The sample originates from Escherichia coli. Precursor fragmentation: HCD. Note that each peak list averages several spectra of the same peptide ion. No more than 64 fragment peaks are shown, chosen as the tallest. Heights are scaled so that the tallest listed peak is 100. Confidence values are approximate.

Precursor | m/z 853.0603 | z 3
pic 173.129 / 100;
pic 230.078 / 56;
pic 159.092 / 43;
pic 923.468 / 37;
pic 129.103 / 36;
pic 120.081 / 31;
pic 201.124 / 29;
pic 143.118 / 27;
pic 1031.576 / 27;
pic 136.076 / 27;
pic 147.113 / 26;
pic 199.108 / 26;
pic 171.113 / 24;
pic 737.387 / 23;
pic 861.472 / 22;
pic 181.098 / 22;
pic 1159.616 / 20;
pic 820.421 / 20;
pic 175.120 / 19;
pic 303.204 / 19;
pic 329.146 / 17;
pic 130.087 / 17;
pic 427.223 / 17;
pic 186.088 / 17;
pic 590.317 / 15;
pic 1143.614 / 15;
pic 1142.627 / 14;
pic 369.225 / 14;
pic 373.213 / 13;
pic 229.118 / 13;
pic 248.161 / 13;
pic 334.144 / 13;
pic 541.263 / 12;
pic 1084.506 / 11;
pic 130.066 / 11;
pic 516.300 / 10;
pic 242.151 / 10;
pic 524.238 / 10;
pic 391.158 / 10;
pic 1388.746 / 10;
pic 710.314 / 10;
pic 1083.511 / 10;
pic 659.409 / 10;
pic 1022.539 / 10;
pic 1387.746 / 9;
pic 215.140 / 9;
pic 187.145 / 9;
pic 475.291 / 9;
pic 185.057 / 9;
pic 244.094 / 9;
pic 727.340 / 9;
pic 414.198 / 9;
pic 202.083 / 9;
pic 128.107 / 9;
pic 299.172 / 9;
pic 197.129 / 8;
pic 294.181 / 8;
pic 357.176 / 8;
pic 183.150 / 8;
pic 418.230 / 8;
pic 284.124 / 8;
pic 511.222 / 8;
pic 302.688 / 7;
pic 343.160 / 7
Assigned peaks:
230.08	b2
159.09	imm W
923.47	y7
129.10	y1-H2O
120.08	imm F
136.08	imm Y
147.11	y1
737.39	y6
329.15	b3
130.09	y1-NH3
590.32	y5
248.16	y2
391.16	int(FDQ)
1022.54	y8
475.29	y4
414.20	int(QGLN(deam))
202.08	a2
299.17	int(QGL)
357.18	int(GLN(deam)A)
343.16	int(DQV)
Plausible peptides:
1. DNVQGYQQGLN(deam)ADMVWFDQVTK (0.85)
Molecular formula: C112H165N29O38S
Theoretical neutral mass: 2556.1591 Da
Intensity explained: 37%
Cleavages seen: 9 of 21